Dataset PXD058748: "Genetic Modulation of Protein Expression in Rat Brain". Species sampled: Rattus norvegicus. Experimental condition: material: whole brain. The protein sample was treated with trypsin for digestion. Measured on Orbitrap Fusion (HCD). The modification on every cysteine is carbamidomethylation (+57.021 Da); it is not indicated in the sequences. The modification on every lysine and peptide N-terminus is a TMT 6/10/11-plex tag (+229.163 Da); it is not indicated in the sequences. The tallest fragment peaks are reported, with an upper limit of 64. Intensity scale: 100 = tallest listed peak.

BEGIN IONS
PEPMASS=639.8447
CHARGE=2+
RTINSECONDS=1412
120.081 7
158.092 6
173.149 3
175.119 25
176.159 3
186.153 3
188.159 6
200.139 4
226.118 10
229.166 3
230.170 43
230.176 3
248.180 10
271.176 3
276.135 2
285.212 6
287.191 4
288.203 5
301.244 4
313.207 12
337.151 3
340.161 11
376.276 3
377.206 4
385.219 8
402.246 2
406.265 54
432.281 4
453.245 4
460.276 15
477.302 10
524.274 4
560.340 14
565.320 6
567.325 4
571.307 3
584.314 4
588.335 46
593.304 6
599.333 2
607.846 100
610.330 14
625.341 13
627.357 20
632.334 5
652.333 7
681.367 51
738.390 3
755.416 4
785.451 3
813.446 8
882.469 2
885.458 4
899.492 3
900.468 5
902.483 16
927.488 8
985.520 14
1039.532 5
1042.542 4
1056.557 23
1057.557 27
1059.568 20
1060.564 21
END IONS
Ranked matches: {"M(+15.99)FQPQNLR": 0.99}
Modified residues: oxidation on M1; Calculated mass: 1277.6753 Da; Intensity explained: 47%; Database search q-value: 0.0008; Protein: Probable proline--tRNA ligase, mitochondrial (Pars2, Q5M7W7); Organism: Rattus norvegicus; Observed mass: 1277.675 Da
Identified fragments: 120.081 [imm. F], 158.092 [y1-17], 175.119 [y1], 230.170 [tag ion], 271.176 [y2-17], 288.203 [y2], 377.206 [b1], 385.219 [y3-17], 402.246 [y3], 460.276 [b2-64], 524.274 [b2], 588.335 [b3-64], 607.846 [parent-64(2+)], 610.330 [y5-17], 627.357 [y5], 652.333 [b3], 738.390 [y6-17], 755.416 [y6], 813.446 [b5-64], 885.458 [y7-17], 902.483 [y7], 927.488 [b6-64]